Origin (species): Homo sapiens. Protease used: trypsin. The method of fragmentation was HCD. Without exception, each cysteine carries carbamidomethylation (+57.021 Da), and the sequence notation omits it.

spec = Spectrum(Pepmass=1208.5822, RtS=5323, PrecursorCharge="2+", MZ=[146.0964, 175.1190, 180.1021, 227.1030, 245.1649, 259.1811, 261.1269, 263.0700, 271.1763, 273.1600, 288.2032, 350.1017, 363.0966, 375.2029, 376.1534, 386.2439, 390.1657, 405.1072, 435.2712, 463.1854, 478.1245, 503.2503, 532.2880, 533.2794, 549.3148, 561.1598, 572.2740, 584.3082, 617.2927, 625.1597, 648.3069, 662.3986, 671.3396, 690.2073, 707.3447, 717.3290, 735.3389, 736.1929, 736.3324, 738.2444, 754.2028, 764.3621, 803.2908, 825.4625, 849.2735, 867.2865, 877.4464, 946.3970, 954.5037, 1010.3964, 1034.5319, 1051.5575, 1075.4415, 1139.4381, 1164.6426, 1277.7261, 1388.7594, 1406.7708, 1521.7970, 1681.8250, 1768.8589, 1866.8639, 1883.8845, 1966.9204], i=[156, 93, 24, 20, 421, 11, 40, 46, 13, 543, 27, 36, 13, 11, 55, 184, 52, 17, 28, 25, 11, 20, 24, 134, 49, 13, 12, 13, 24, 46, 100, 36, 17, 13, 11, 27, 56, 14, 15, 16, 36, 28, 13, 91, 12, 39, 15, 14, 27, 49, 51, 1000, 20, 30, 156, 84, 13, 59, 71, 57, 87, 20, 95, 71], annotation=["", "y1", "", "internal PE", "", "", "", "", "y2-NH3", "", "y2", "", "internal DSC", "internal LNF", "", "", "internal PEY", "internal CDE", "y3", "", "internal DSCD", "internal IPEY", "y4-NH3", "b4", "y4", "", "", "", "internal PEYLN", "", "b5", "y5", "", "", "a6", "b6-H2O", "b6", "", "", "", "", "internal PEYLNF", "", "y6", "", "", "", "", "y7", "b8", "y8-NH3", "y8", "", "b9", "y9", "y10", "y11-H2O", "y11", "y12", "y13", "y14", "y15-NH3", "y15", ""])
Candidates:
1) (ac)-VFIMDSCDELIPEYLNFIR, confident, 99%
Chemical formula: C110H166N24O33S2
Calculated mass: 2415.1491 Da
Matched intensity: 58%
Cleavages seen: 15 of 18
Protein: Heat shock protein HSP 90-beta (HSP90AB1, P08238)
Protein positions: 360-378
Residues the ladder does not order: V1-M4